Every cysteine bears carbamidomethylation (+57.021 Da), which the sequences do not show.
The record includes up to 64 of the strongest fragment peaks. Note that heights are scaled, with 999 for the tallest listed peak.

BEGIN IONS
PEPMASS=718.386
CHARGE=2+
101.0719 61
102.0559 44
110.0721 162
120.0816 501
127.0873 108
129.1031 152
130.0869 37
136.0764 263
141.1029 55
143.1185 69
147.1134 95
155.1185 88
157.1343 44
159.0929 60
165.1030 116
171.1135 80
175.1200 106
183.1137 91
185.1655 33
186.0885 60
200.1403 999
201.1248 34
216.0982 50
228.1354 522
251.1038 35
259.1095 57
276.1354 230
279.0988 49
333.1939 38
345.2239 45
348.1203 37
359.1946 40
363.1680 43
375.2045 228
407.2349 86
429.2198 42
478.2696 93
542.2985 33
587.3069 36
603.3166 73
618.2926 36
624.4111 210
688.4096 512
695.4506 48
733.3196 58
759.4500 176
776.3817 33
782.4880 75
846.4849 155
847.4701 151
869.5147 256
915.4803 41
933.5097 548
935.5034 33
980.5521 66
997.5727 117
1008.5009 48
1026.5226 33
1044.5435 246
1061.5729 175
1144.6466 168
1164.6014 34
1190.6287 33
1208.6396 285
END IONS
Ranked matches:
#1 NIFQSSAPLAM(ox)LK [0.99]
Modified residues: oxidation on M11
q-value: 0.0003
Observed mass: 1434.757 Da
Labelled peaks:
m/z 147.11: y1
m/z 407.23: y3
m/z 478.27: y4
m/z 688.41: y6
m/z 759.45: y7
m/z 846.48: y8
m/z 933.51: y9
m/z 1061.57: y10
m/z 1208.64: y11
m/z 228.14: b2
m/z 375.20: b3
m/z 129.10: y1-H2O
m/z 130.09: y1-NH3
m/z 624.41: y6-CH4SO
m/z 695.45: y7-CH4SO
m/z 869.51: y9-CH4SO
m/z 997.57: y10-CH4SO
m/z 1044.54: y10-NH3
m/z 1144.65: y11-CH4SO
m/z 1190.63: y11-H2O
m/z 200.14: a2
m/z 216.10: internal QS
m/z 276.14: internal FQ
m/z 363.17: internal FQS
m/z 429.22: internal PLAM(ox)
m/z 101.07: Q immonium
m/z 120.08: F immonium

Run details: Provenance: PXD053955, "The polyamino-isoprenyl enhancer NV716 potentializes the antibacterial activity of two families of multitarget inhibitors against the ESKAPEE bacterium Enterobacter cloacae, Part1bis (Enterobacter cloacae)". Species: Enterobacter cloacae. Experimental condition: strain: ATCC 23355; material: cell lysate; extract: streptavidin enrichment of click-labelled proteins. Proteins were cut into peptides with trypsin. Acquired on Q Exactive Plus. Multiply charged fragments may be listed at their singly charged m/z, since the data were charge-deconvoluted.